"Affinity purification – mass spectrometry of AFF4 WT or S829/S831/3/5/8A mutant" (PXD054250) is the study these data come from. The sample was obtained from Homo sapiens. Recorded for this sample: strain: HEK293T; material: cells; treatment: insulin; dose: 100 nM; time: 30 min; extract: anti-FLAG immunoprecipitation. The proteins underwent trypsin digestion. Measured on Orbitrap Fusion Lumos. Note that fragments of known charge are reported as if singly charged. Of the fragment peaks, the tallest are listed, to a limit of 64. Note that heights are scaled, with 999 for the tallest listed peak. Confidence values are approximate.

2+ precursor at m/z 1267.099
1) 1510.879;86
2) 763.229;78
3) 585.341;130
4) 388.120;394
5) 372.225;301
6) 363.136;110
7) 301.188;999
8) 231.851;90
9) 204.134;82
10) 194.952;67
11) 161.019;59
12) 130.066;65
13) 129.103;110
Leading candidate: KGQIPDVVVGDHIDRDC[+45.9877]DSHPGK
Posterior probability: 0.60
Not ruled out: EEM[+15.9949]SQLTGQNSGDVNVEINVAPGK as its M+1 isotope, 0.15
Another sequence also explains some of the peaks.
Measured neutral mass: 2532.183 Da
Matched peaks, taking the likeliest candidate:
129.103,y1-H2O
204.134,y2
301.188,y3